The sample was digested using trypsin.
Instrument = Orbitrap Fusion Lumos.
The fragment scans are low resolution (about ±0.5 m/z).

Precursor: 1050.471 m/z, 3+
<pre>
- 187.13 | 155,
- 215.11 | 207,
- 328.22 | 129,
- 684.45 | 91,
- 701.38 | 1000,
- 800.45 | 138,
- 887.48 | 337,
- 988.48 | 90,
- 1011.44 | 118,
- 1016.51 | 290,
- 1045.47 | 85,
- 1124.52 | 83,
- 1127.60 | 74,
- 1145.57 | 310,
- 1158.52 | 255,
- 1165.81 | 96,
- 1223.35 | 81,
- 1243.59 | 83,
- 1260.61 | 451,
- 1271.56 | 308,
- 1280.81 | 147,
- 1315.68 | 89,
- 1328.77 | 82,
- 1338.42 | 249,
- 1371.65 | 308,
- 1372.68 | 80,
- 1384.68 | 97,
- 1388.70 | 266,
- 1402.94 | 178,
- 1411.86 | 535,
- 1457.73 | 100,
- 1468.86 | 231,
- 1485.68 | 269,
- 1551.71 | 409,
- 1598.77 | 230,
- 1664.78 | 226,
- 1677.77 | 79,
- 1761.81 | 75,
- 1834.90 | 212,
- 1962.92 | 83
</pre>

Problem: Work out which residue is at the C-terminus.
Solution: Residue: arginine (R).

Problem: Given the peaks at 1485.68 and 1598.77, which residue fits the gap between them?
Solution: Gap: 113.09 | Match: leucine or isoleucine (L/I) | Residue mass: 113.08

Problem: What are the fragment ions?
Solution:
y5	701.38
y6 +V	800.45
y7 +S	887.48
y8 +E	1016.51
y9 +E	1145.57
y10 +D	1260.61
y11 +Q	1388.70
y12 +Y	1551.71
y13 +I	1664.78
y15 +GI	1834.90
y16 +Q	1962.92
y19 2+ +TEH	1165.81
y20 2+ +D	1223.35
y21 2+ +D	1280.81
y22 2+ +D	1338.42
y23 2+ +F	1411.86
b2 +DV	215.11
b3 +I	328.22
b11	1315.68
b13 +GI	1485.68
b14 +I	1598.77
b15 +Y	1761.81
y5-NH3	684.45
y9-H2O	1127.60
y10-NH3	1243.59
y11-NH3	1371.65
y21-H2O 2+	1271.56
a2	187.13
a13	1457.73

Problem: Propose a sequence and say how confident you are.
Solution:
#1 DVIFDDDTEHQGIIYQDEESVPYHER, probability 99%